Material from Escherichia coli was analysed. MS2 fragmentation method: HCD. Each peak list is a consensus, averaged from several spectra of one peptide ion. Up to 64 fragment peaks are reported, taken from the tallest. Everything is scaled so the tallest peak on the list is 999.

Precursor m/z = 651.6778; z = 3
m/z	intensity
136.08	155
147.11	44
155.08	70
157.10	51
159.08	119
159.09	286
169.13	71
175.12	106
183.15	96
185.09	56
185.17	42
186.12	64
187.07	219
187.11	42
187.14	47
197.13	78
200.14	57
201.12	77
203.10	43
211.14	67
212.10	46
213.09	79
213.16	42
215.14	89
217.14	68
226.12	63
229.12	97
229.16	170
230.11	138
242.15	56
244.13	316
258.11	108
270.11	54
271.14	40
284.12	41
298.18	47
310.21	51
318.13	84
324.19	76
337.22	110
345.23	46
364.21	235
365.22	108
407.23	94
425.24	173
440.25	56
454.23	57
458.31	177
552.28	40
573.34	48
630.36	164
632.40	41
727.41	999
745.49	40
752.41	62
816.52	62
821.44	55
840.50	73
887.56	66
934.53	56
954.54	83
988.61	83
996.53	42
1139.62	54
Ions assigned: 175.12 y1 | 345.23 y3 | 458.31 y4 | 573.34 y5 | 630.36 y6 | 727.41 y7 | 364.21 y7^2+ | 840.50 y8 | 954.54 y9 | 1139.62 y11 | 187.07 b2 | 258.11 b3 | 159.08 a2 | 230.11 a3 | 155.08 internal PG | 157.10 internal GV | 183.15 internal LP-CO | 187.14 internal TL-CO | 197.13 internal TL-H2O | 201.12 internal DI-CO | 211.14 internal LP | 215.14 internal TL | 229.12 internal DI | 270.11 internal PGD | 271.14 internal GVN | 454.23 internal PGDIA | 159.09 imm(W)
What it could be:
1. DAAWTLGVNANLPGDIAVR [0.99]
PTMs: none
Chemical formula: C86H137N25O27
Theoretical neutral mass: 1952.0116 Da
Protein's organism: Escherichia coli